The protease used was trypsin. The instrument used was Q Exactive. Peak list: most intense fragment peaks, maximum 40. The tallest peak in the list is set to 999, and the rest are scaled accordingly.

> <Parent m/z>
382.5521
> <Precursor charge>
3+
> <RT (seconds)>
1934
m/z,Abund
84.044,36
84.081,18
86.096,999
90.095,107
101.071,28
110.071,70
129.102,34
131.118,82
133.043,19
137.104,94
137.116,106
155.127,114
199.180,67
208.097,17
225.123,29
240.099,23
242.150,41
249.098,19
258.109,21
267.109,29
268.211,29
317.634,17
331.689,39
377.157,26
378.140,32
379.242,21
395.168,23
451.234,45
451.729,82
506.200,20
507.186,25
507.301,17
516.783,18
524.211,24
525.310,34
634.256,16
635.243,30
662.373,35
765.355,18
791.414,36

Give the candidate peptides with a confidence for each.
ILQEHEQIK[Label:13C(6)15N(2)], 0.98

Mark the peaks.
- 84.044: immonium E-H2O
- 86.096: immonium L/I
- 101.071: immonium Q
- 110.071: immonium H
- 137.116: y1-H2O
- 155.127: y1
- 199.180: a2
- 240.099: int QE-H2O
- 242.150: int LQ
- 249.098: int EH-H2O
- 258.109: int QE
- 267.109: int EH
- 268.211: y2
- 331.689: y5++
- 377.157: int QEH-H2O
- 379.242: y3-NH3
- 395.168: int QEH
- 451.234: y7-H2O++
- 451.729: y7-NH3++
- 507.301: y4-H2O
- 516.783: y8++
- 524.211: int QEHE
- 525.310: y4
- 662.373: y5
- 791.414: y6

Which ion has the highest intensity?
It is immonium L/I at m/z 86.096: the immonium ion of leucine or isoleucine.

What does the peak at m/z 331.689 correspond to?
Assignment for m/z 331.689: y5++, i.e. the last 5 residues (HEQIK), charge 2+.

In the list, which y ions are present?
y1, y2, y4, y5, y6 and y8.